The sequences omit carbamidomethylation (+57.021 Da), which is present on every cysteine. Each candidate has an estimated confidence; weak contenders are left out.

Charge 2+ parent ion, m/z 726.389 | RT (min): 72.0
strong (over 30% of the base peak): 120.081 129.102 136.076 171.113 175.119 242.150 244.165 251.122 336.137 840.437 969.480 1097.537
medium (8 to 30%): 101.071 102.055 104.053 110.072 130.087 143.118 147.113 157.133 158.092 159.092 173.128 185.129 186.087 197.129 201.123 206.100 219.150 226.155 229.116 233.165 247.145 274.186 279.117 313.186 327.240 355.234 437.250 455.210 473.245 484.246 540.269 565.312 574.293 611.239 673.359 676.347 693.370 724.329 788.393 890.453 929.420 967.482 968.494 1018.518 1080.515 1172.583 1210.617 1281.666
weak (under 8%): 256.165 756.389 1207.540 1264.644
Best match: VAALQEFQQYVR [99%]
Mods: none
Chemical formula: C66H102N18O19
Precursor neutral mass: 1450.763 Da
Order taken from the database: V1-A2
Ions assigned:
- b3, 242.150
- imm F, 120.081
- y8, 1097.537
- y7, 969.480
- b2, 171.113
- y6, 840.437
- y1, 175.119
- imm Y, 136.076
- int(AL-28), 157.133
- a2, 143.118
- y5, 693.370
- y8-17, 1080.515
- y1-17, 158.092
- y9, 1210.617
- imm Q, 101.071
- y10, 1281.666
- y8-18^2, 540.269
- y4, 565.312
- int(AL), 185.129
- y3, 437.250
- imm E, 102.055
- y2, 274.186
- a4, 327.240
- y5-17, 676.347
- int(ALQ), 313.186
- b4, 355.234
- int(AAL), 256.165
Probable co-eluting peptide: FVVDLDKNIDINDVTPNSR, 3+, precursor 725.37. Ions: b2 247.145, y4 473.245, y5 574.293, y6 673.359, y7 788.393

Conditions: Sampled organism(s): Nasonia vitripennis. Digestion protease: trypsin. Data acquired on Q Exactive HF.